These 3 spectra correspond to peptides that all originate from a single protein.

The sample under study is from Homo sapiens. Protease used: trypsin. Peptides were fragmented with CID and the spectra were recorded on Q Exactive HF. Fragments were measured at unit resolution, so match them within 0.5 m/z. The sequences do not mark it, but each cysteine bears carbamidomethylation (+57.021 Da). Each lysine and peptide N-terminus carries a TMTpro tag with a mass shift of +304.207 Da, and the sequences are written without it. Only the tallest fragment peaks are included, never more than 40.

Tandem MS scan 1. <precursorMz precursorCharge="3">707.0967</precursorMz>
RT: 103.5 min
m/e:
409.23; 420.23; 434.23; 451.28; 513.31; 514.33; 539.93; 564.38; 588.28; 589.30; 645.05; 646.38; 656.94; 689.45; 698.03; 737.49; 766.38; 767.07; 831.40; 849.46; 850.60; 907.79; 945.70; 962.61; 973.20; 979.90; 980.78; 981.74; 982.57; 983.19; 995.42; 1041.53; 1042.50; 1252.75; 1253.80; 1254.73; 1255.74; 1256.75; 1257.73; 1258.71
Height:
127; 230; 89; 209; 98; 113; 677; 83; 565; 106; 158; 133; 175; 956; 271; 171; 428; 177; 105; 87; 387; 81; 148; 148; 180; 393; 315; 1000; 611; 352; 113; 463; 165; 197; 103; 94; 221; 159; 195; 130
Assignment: DLLKPIQDVNSLR
Assignment confidence: confident
Fragment matches: {"y5": 588.28, "y7": 831.40, "y9": 1041.53, "y10++": 737.49, "y12++": 850.60, "b1": 420.23, "b3": 646.38, "b4++": 539.93, "b6++": 645.05, "b8++": 766.38, "b12++": 973.20, "b11-H2O++": 907.79, "y5 M+1": 589.30, "y9 M+1": 1042.50}

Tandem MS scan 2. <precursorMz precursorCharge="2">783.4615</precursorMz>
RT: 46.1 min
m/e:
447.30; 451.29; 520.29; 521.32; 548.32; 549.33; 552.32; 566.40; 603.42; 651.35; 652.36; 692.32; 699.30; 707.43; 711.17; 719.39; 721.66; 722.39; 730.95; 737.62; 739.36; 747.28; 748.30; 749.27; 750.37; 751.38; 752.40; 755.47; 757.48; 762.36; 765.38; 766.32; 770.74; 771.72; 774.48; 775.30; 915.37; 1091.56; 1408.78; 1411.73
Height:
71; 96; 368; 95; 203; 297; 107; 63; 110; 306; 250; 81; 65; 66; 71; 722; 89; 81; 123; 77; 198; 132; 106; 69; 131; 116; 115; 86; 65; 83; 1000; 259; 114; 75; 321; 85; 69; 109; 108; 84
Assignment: AVSHTDVTK
Assignment confidence: confident
Fragment matches: {"y1": 451.29, "y2": 552.32, "y3": 651.35, "y7": 1091.56, "b4": 699.30, "b6": 915.37, "a2": 447.30, "precursor-H2O++": 774.48}

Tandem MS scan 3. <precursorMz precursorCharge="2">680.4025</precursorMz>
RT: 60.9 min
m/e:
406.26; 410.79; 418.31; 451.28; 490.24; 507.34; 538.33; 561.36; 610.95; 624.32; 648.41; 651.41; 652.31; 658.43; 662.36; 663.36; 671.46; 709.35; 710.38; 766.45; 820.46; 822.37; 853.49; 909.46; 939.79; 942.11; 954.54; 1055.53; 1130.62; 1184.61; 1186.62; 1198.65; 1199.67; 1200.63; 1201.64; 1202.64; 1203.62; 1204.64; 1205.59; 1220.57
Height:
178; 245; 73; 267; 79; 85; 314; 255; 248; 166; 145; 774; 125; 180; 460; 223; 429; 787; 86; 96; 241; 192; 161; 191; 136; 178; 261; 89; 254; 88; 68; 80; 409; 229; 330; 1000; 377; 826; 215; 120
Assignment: TTSDLSK
Assignment confidence: confident
Fragment matches: {"y1": 451.28, "y2": 538.33, "y3": 651.41, "y4": 766.45, "y5": 853.49, "y6": 954.54, "b1": 406.26, "b2": 507.34, "b4": 709.35, "b5": 822.37, "b6": 909.46, "y5-H2O++": 418.31, "b2-NH3": 490.24, "precursor-H2O++": 671.46, "y3 M+1": 652.31, "b4 M+1": 710.38}

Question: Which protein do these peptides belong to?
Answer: Lysine-specific demethylase 3A (KDM3A, Q9Y4C1).

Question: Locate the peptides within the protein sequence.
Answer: AVSHTDVTK (50-58), DLLKPIQDVNSLR (145-157), TTSDLSK (919-925).

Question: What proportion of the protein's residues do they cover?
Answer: 29 of 1321 residues; coverage 2%.